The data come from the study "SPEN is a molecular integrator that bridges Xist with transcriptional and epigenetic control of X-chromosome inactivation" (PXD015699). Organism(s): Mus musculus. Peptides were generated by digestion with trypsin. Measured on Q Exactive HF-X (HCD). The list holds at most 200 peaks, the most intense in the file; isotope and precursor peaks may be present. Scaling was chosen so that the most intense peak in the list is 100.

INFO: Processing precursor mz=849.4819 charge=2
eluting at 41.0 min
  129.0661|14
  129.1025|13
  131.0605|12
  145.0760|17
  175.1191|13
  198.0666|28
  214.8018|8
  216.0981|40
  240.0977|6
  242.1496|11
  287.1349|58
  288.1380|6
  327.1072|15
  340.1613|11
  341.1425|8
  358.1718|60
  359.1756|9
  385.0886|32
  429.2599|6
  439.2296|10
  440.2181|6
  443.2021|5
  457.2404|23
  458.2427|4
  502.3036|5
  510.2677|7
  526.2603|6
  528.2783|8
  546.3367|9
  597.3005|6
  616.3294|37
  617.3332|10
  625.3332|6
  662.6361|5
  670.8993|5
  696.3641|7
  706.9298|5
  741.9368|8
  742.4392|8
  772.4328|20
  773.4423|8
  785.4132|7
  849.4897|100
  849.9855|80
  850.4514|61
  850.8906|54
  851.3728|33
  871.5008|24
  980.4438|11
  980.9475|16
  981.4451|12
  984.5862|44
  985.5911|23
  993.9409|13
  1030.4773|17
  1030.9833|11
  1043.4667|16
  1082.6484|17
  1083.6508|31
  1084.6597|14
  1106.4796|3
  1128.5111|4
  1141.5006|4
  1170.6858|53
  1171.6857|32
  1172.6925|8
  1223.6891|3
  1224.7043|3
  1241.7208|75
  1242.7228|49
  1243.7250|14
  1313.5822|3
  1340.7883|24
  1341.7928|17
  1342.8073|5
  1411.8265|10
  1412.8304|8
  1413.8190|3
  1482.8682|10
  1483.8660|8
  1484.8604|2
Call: SQAAVASVIVRPPSSTK (confident, 99%)
Modifications: none; Molecular formula: C73H128N22O24; Bond coverage: 10 of 16; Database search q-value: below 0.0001; Source protein: Probable JmjC domain-containing histone demethylation protein 2C (Jmjd1c, Q69ZK6); Organism: Mus musculus; Measured neutral mass: 1696.949 Da
Peak labels: 616.3294 [y6]; 772.4328 [y7]; 871.5008 [y8]; 984.5862 [y9]; 1083.6508 [y10]; 1170.6858 [y11]; 1241.7208 [y12]; 1340.7883 [y13]; 670.8993 [y13 2+]; 1411.8265 [y14]; 1482.8682 [y15]; 741.9368 [y15 2+]; 216.0981 [b2]; 287.1349 [b3]; 358.1718 [b4]; 457.2404 [b5]; 528.2783 [b6]; 129.1025 [y1-H2O]; 340.1613 [b4-H2O]; 341.1425 [b4-NH3]; 439.2296 [b5-H2O]; 440.2181 [b5-NH3]; 510.2677 [b6-H2O]; 597.3005 [b7-H2O]; 696.3641 [b8-H2O]; 242.1496 [internal-AAV]; 288.1380 [b3 iso1]; 359.1756 [b4 iso1]; 458.2427 [b5 iso1]; 617.3332 [y6 iso1]; 742.4392 [y15 2+ iso1]; 773.4423 [y7 iso1]; 985.5911 [y9 iso1]; 1084.6597 [y10 iso1]; 1171.6857 [y11 iso1]; 1172.6925 [y11 iso2]; 1242.7228 [y12 iso1]; 1243.7250 [y12 iso2]; 1341.7928 [y13 iso1]; 1342.8073 [y13 iso2]; 1412.8304 [y14 iso1]; 1483.8660 [y15 iso1]; 1484.8604 [y15 iso2]